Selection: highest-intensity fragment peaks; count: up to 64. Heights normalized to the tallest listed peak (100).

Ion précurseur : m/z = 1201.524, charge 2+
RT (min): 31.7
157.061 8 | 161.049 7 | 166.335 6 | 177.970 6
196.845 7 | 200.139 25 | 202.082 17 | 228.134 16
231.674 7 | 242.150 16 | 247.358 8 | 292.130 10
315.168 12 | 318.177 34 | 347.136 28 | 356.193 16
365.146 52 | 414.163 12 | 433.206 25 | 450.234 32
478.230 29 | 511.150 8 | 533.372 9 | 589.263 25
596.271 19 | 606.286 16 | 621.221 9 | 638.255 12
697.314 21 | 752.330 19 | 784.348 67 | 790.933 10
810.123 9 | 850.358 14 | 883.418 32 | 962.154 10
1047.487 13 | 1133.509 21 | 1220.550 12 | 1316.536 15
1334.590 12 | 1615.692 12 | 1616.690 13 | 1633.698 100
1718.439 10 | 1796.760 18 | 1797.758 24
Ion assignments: int(NI-CO) = 200.139; int(SN) = 202.082; int(NI) = 228.134; int(IQ) = 242.150; int(QY) = 292.130; int(SNI) = 315.168; y3 = 318.177; b3-H2O = 347.136; int(NIQ) = 356.193; b3 = 365.146; int(PSDN) = 414.163; y4 = 433.206; a4 = 450.234; b4 = 478.230; b5-NH3 = 589.263; y5 = 596.271; b5 = 606.286; y6 = 697.314; b6-NH3 = 752.330; y7 = 784.348; y8 = 883.418; y10 = 1133.509; y11 = 1220.550; y12 = 1334.590; y15-H2O = 1615.692; y15-NH3 = 1616.690; y15 = 1633.698; y16 = 1796.760; y16 iso1 = 1797.758
Proposed peptide: YSNIQYPSDNSSYVSTYDGNK [99%]
PTMs: none
Formula: C104H148N26O40
Calculated monoisotopic mass: 2401.0346 Da
Matched intensity: 81%
Bonds covered: 13 of 20
Protein match: Hypothetical lipoprotein (Fjoh_1896, A5FIN7)
Precursor neutral mass: 2401.033 Da
Order not shown by the fragments: Y1-N3, P7-D9, S12-Y13, G19-K21

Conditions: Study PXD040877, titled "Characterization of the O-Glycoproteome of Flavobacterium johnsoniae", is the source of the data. The sample comes from Flavobacterium johnsoniae UW101. Conditions of this sample: strain: UW101; extract: SDS-PAGE gel bands, trypsin digest. Protein digestion was performed with trypsin. Instrument for these spectra: Orbitrap Fusion Lumos.